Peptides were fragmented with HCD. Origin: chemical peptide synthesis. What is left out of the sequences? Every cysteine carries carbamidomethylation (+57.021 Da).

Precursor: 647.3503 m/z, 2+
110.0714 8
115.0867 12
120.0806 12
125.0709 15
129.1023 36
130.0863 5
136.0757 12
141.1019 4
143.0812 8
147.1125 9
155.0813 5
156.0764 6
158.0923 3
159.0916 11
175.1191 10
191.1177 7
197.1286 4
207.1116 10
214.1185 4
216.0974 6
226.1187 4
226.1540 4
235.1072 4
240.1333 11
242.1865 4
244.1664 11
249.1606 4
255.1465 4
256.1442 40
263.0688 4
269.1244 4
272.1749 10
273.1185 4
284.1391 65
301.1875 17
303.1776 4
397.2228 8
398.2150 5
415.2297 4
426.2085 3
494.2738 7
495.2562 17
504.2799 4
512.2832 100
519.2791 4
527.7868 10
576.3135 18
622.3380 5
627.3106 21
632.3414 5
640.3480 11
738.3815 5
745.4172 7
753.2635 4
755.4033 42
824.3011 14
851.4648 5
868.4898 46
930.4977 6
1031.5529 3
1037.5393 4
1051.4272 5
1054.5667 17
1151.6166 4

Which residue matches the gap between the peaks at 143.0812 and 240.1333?
A residue mass of 97.0528, that of proline (P), matches the observed gap of 97.0521.

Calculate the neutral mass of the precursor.
(m/z − 1.00728) × 2 = 1292.686 Da.

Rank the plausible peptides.
AAPWIKDPNGPK (confidence 99%)

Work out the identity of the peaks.
147.1125: y1, 244.1664: y2, 301.1875: y3, 415.2297: y4, 512.2832: y5, 627.3106: y6, 755.4033: y7, 868.4898: y8, 1054.5667: y9, 527.7868: y9++, 1151.6166: y10, 576.3135: y10++, 143.0812: b2, 240.1333: b3, 426.2085: b4, 129.1023: y1-H2O, 130.0863: y1-NH3, 226.1540: y2-H2O, 495.2562: y5-NH3, 738.3815: y7-NH3, 851.4648: y8-NH3, 1037.5393: y9-NH3, 519.2791: y9-NH3++, 125.0709: b2-H2O, 115.0867: a2, 398.2150: a4, 155.0813: int. GP, 242.1865: int. IK, 256.1442: int. PW-CO, 269.1244: int. PNG, 284.1391: int. PW, 397.2228: int. PWI, 640.3480: int. PWIKD, 159.0916: imm(W)

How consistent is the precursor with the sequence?
A theoretical m/z of 647.3511 puts the error at -1.3 ppm.

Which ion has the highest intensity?
m/z 512.2832 is y5: the last 5 residues (PNGPK), charge 1+.

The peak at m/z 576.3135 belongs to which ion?
Ion y10++ is the peak at m/z 576.3135: the last 10 residues (PWIKDPNGPK), charge 2+.